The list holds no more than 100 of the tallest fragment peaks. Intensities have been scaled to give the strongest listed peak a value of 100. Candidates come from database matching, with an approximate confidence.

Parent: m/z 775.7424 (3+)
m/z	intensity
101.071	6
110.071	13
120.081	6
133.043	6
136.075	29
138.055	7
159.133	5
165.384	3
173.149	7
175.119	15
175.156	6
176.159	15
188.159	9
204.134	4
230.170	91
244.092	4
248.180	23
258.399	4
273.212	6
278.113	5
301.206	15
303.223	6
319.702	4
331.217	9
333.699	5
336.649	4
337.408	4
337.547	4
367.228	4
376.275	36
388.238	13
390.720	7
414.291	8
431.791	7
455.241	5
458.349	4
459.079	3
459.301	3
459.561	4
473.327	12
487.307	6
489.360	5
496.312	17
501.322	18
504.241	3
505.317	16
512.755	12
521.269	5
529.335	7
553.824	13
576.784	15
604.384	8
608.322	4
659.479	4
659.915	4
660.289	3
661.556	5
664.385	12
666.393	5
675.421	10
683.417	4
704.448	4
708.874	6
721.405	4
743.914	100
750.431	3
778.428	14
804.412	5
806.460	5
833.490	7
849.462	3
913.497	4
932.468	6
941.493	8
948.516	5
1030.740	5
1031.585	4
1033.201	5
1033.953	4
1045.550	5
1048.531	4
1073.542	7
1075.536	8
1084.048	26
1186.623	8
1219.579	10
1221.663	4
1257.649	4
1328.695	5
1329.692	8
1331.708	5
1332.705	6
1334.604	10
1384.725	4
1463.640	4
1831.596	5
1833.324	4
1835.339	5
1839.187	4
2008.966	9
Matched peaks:
- immonium Y, 136.075
- intact tag, 230.170
- a1, 303.223
- b1, 331.217
- y1, 376.275
- b2, 388.238
- y3(2+), 431.791
- a3, 473.327
- y2-H2O, 487.307
- y4(2+), 496.312
- b3, 501.322
- y2, 505.317
- y5(2+), 553.824
- b4, 664.385
- a5, 750.431
- b5, 778.428
- a6, 913.497
- b6, 941.493
- b8, 1219.579
- y6, 1221.663
- b9, 1334.604
- y7, 1384.725
- b10, 1463.640
Suggested sequence: [+229.1629]-TGLYNYYDDEK[+229.1629]EK[+229.1629] (confidence 99%)
Modifications: a TMT 6/10/11-plex tag on the N-terminus, a TMT 6/10/11-plex tag on K11 and a TMT 6/10/11-plex tag on K13
Molecular formula: C97[13C]12H164N19[15N]3O33
Calculated mass: 2324.2145 Da
Cleavages seen: 12 of 12
Protein's organism: Mus musculus
Order not fixed by the main ion series: none

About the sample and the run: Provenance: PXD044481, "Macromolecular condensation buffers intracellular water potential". Sample source (organism): Mus musculus. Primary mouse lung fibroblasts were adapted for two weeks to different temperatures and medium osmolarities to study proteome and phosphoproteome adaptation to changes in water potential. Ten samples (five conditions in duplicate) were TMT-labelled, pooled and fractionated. Recorded for this sample: material: primary lung fibroblasts; tmt channels: control, hypoosmotic, hyperosmotic, low temperature, high temperature (duplicates) mixed in one run. Cleavage enzyme: trypsin. Acquired on Q Exactive with HCD.